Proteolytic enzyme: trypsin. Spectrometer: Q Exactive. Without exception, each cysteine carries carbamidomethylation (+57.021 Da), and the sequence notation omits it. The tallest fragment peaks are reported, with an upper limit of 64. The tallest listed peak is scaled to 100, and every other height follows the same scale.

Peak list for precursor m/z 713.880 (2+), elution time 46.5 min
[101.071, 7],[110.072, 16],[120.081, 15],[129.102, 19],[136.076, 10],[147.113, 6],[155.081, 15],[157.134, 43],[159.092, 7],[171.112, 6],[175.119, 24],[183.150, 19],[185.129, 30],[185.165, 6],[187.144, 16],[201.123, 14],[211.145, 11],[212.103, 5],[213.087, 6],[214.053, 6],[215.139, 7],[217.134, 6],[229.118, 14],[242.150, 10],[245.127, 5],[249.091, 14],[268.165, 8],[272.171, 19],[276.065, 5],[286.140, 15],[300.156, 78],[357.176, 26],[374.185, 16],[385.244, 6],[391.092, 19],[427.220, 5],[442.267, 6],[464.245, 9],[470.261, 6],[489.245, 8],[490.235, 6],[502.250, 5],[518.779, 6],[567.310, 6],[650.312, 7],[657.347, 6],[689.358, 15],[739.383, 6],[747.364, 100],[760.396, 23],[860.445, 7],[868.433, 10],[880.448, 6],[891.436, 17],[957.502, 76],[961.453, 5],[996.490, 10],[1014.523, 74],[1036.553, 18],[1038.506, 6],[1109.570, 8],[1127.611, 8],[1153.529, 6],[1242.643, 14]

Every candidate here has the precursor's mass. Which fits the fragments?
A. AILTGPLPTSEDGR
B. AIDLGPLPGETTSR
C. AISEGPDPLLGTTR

Selected: B, AIDLGPLPGETTSR.

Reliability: almost certain
Identified fragments: 747.364 (y7); 300.156 (b3); 957.502 (y9); 1014.523 (y10); 157.134 (a2); 185.129 (b2); 175.119 (y1); 183.150 (internal-PL-28); 374.185 (y7^2); 286.140 (internal-DLG); 155.081 (internal-GP); 1242.643 (y12); 229.118 (internal-ID); 201.123 (internal-ID-28); 211.145 (internal-PL); 464.245 (y4); 268.165 (internal-LGP); 1127.611 (y11); 650.312 (y6); 860.445 (y8); 470.261 (b5); 171.112 (internal-LG); 567.310 (b6); 442.267 (a5); 245.127 (y2-17)